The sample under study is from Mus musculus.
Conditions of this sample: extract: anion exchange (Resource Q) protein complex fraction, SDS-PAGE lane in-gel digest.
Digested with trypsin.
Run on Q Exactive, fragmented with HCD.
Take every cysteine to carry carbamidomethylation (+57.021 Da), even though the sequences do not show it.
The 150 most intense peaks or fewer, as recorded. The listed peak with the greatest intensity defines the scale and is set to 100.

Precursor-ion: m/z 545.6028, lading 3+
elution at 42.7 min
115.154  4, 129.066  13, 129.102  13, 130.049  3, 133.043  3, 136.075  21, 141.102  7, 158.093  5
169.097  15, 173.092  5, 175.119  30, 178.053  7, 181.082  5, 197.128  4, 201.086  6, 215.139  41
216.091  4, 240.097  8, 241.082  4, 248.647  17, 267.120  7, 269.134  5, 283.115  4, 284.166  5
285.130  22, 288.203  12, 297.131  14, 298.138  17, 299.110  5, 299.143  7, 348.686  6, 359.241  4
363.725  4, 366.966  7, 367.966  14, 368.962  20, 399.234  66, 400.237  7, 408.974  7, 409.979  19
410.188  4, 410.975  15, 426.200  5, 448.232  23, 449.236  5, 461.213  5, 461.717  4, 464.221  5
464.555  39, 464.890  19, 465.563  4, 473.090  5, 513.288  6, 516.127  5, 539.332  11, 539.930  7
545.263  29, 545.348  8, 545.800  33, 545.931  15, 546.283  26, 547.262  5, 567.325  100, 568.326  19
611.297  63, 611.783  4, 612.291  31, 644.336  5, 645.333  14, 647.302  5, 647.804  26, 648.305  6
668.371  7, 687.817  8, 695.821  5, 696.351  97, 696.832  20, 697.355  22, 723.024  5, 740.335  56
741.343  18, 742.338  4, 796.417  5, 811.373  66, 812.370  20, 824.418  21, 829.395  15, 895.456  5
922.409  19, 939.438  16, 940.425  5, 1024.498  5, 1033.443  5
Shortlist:
* RELPAEQAEYCIR (99%)
Explained intensity: 48%
Backbone bonds with an ion: 10 of 12
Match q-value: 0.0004
Precursor neutral mass: 1633.787 Da
Order not fixed by the main ion series: R1-L3
Marked peaks:
m/z 567.325: b5
m/z 811.373: y6
m/z 399.234: b3
m/z 611.297: y4
m/z 740.335: y5
m/z 175.119: y1
m/z 448.232: y3
m/z 136.075: immonium Y
m/z 824.418: b7
m/z 812.370: y6 M+1
m/z 568.326: b5 M+1
m/z 922.409: y7-NH3
m/z 741.343: y5 M+1
m/z 248.647: b4++
m/z 298.138: internal-PAE
m/z 939.438: y7
m/z 169.097: internal-PA
m/z 288.203: y2
m/z 539.332: a5
m/z 539.930: parent-NH3+++
m/z 400.237: b3 M+1
m/z 141.102: internal-PA-CO
m/z 299.143: internal-PAE M+1
m/z 201.086: internal-AE
m/z 348.686: b6++
m/z 461.213: y7-H2O++
m/z 895.456: b8
m/z 426.200: internal-PAEQ
m/z 1024.498: b9
m/z 284.166: b5++
m/z 449.236: y3 M+1
m/z 173.092: internal-AE-CO
m/z 158.093: y1-NH3
m/z 461.717: y7-H2O++ M+1
m/z 133.043: immonium C(cam)